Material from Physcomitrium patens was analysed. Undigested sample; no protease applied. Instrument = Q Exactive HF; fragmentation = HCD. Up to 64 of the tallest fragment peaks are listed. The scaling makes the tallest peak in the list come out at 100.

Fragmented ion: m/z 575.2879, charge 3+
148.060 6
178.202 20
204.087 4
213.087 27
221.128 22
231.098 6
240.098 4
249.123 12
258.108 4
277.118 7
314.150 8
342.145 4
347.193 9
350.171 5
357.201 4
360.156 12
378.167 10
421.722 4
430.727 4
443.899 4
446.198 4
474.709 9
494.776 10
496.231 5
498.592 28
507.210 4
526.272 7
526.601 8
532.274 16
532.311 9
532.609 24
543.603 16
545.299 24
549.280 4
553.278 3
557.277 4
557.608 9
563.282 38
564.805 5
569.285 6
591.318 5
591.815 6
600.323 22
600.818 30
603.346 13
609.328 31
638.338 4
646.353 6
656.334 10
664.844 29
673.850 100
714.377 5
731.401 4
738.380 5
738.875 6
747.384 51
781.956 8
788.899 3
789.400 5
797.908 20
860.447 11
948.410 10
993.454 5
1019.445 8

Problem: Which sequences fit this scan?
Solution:
* [Acetyl]-STFEQTKEQAGKKAE: 0.99

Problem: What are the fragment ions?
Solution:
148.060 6 y1
178.202 20 unknown
204.087 4 unknown
213.087 27 b2-H2O
221.128 22 int TF-CO
231.098 6 b2
240.098 4 int EQ-H2O
249.123 12 int TF
258.108 4 int EQ
277.118 7 int FE
314.150 8 unknown
342.145 4 unknown
347.193 9 y3
350.171 5 a3
357.201 4 y7-H2O++
360.156 12 b3-H2O
378.167 10 b3
421.722 4 y8-H2O++
430.727 4 y8++
443.899 4 unknown
446.198 4 unknown
474.709 9 unknown
494.776 10 y9++
496.231 5 unknown
498.592 28 y13+++
507.210 4 b4
526.272 7 unknown
526.601 8 unknown
532.274 16 y14+++
532.311 9 y5
532.609 24 y14+++ isotope
543.603 16 unknown
545.299 24 y10++
549.280 4 unknown
553.278 3 unknown
557.277 4 unknown
557.608 9 unknown
563.282 38 unknown
564.805 5 unknown
569.285 6 prec-H2O+++
591.318 5 unknown
591.815 6 unknown
600.323 22 y11-H2O++
600.818 30 y11-NH3++
603.346 13 y6
609.328 31 y11++
638.338 4 unknown
646.353 6 unknown
656.334 10 unknown
664.844 29 y12-H2O++
673.850 100 y12++
714.377 5 y7-NH3
731.401 4 y7
738.380 5 y13-H2O++
738.875 6 y13-NH3++
747.384 51 y13++
781.956 8 unknown
788.899 3 b14++
789.400 5 y14-NH3++
797.908 20 y14++
860.447 11 y8
948.410 10 unknown
993.454 5 b8
1019.445 8 unknown